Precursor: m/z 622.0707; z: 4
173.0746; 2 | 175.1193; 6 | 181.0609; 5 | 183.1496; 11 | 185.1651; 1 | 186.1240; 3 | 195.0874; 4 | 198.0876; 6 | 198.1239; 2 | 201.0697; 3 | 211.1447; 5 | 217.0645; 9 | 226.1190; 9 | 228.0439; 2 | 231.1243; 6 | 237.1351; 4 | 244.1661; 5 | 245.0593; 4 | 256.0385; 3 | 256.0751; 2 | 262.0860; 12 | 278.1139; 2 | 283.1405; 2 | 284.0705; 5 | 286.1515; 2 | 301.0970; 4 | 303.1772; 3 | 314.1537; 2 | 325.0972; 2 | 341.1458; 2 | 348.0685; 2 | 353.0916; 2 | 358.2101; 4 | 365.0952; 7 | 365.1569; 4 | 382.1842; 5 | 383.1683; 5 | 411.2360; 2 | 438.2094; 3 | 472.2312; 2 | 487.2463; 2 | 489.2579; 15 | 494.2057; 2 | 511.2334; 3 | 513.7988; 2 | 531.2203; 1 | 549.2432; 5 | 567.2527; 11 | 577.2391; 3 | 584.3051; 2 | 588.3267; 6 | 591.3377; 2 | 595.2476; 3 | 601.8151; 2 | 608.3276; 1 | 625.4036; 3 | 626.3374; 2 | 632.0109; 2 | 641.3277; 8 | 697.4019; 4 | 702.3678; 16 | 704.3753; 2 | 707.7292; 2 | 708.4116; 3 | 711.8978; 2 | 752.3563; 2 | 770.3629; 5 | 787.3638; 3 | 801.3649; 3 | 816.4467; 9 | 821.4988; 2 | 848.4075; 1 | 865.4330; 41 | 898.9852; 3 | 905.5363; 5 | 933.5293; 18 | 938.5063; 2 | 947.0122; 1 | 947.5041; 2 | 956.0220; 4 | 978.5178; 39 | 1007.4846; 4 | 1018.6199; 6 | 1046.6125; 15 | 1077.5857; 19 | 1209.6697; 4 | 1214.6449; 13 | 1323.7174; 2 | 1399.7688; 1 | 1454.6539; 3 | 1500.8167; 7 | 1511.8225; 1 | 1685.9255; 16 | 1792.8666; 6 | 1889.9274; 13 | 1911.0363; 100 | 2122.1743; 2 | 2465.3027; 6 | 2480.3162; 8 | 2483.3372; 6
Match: M(ox)NCPLPQGKTGKHVIYNVWQR
Match probability: 99%
Modifications: oxidation on M1
Calculated mass: 2484.2518 Da
Mass error: +0.7 ppm
Share of listed intensity explained: 60%
From protein: Chitin-binding protein CbpD (cbpD, Q9I589)
Residues: 174-194
Taxon: Pseudomonas aeruginosa
Precursor neutral mass: 2484.254 Da
Stretches of unproven order: M1-N2, P4-L5, P6-Q7, G8-K9, G11-K12
Ions assigned:
- 173.0746: internal CP-CO
- 175.1193: y1
- 183.1496: internal PL-CO
- 186.1240: internal GK
- 198.0876: b2-CH4SO
- 198.1239: internal PQ-CO
- 201.0697: internal CP
- 211.1447: internal PL
- 226.1190: internal PQ
- 237.1351: internal HV
- 245.0593: b2-NH3
- 262.0860: b2
- 278.1139: internal YN
- 283.1405: internal PQG
- 286.1515: y2-NH3
- 301.0970: b3-CH4SO
- 303.1772: y2
- 314.1537: internal CPL
- 348.0685: b3-NH3
- 365.0952: b3
- 411.2360: internal PQGK
- 472.2312: y3-NH3
- 489.2579: y3
- 511.2334: b5-CH4SO
- 588.3267: y4
- 702.3678: y5
- 707.7292: y18+++
- 848.4075: y6-NH3
- 865.4330: y6
- 898.9852: y15-NH3++
- 947.0122: y16-H2O++
- 947.5041: y16-NH3++
- 956.0220: y16++
- 978.5178: y7
- 1077.5857: y8
- 1214.6449: y9
- 1399.7688: y11
- 1500.8167: y12
- 1685.9255: y14
- 1911.0363: y16

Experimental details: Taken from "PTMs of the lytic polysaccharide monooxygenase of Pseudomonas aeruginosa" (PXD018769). Organism of origin: Pseudomonas aeruginosa. Conditions of this sample: material: purified CbpD protein. Proteins were proteolysed with trypsin. Note that the instrument was Q Exactive.